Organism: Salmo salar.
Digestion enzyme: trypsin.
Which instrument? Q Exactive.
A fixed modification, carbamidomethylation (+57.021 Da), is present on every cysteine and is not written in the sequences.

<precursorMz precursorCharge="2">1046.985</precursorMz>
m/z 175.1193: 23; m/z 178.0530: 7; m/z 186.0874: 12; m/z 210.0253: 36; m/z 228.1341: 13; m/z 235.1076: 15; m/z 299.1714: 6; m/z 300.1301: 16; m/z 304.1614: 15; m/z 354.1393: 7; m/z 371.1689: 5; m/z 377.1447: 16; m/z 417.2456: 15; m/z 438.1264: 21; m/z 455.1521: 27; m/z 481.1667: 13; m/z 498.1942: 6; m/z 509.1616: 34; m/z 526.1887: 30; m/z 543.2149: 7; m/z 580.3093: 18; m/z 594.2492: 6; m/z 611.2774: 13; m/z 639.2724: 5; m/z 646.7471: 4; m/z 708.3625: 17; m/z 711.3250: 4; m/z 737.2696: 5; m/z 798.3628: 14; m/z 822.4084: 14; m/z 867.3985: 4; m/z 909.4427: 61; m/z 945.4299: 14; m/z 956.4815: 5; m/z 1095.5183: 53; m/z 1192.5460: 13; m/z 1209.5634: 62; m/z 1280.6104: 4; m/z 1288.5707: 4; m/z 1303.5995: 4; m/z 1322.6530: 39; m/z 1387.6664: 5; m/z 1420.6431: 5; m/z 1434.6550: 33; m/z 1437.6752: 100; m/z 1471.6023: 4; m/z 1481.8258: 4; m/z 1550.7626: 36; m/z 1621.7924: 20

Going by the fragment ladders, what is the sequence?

Precursor (2+) at m/z 1046.985: neutral mass 2091.955 Da.

Take water plus a proton (19.018) as the start and read the y series from the C-terminus:
y1 175.1193: +156.1015 = R
y2 304.1614: +129.0421 = E
y3 417.2456: +113.0842 = L/I
y4 580.3093: +163.0637 = Y
y5 708.3625: +128.0532 = Q
y6 822.4084: +114.0459 = N
y7 909.4427: +87.0343 = S
y8 1095.5183: +186.0756 = W
y9 1209.5634: +114.0451 = N
y10 1322.6530: +113.0896 = L/I
y11 1437.6752: +115.0222 = D
y12 1550.7626: +113.0874 = L/I
y13 1621.7924: +71.0298 = A
Between the last y ion and the whole peptide (MH+): 471.17 = a gap, not read here

So far the sequence reads [471.17]ALDLNWSNQYLER, with masses in place of the unread parts. L = Leu or Ile.

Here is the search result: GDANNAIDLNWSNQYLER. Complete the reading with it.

Gap 471.17 -> GDANN (471.171)
Total: 2091.961 Da calculated, 2091.955 Da from the precursor.

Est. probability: 99%
Ion assignments: 175.12 y1, 186.09 int(AN), 228.13 int(LN), 299.17 int(NAI), 300.13 int(ANN), 304.16 y2, 371.17 int(ANNA), 417.25 y3, 455.15 b5-NH3, 526.19 b6-NH3, 543.21 b6, 580.31 y4, 639.27 b7-NH3, 708.36 y5, 822.41 y6, 909.44 y7, 1095.52 y8, 1192.55 y9-NH3, 1209.56 y9, 1322.65 y10, 1420.64 y11-NH3, 1437.68 y11, 1550.76 y12, 1621.79 y13